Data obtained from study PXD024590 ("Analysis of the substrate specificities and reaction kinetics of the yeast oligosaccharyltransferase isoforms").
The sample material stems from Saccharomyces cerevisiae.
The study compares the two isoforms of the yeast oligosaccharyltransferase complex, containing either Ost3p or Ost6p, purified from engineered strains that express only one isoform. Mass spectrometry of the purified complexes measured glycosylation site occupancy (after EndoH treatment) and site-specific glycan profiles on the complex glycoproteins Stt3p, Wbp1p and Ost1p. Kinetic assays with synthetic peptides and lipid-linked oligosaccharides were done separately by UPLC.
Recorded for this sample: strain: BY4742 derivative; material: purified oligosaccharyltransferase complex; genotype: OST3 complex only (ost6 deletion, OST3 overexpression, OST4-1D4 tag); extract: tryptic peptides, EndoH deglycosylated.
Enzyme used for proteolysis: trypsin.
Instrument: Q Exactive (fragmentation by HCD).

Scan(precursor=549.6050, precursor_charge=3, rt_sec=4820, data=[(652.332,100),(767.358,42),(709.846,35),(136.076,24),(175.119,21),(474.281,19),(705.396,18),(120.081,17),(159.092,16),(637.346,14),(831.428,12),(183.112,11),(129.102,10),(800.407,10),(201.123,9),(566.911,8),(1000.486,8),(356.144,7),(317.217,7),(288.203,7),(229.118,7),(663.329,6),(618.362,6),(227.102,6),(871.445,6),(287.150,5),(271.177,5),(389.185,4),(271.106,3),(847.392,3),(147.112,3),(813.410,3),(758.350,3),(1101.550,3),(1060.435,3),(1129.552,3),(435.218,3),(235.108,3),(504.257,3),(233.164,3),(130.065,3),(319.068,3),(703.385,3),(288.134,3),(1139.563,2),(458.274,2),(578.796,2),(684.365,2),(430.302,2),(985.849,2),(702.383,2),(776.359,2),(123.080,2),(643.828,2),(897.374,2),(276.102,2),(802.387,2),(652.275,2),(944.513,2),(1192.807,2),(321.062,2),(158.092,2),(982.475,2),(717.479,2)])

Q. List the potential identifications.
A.
1. IDDFREAYYWLR: near certain

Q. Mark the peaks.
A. 120.081 is imm. F; 136.076 is imm. Y; 158.092 is y1-NH3; 159.092 is imm. W; 175.119 is y1; 201.123 is a2; 229.118 is b2; 235.108 is internal AY; 271.177 is y2-NH3; 288.203 is y2; 474.281 is y3; 504.257 is internal FREA; 578.796 is y8²⁺; 637.346 is y4; 652.332 is y9²⁺; 709.846 is y10²⁺; 758.350 is b6-H2O; 767.358 is y11²⁺; 776.359 is b6; 800.407 is y5; 847.392 is b7; 871.445 is y6; 982.475 is y7-H2O; 1000.486 is y7; 1139.563 is y8-NH3

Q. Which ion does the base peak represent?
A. At m/z 652.332: y9²⁺, corresponding to the last 9 residues (FREAYYWLR), charge 2+.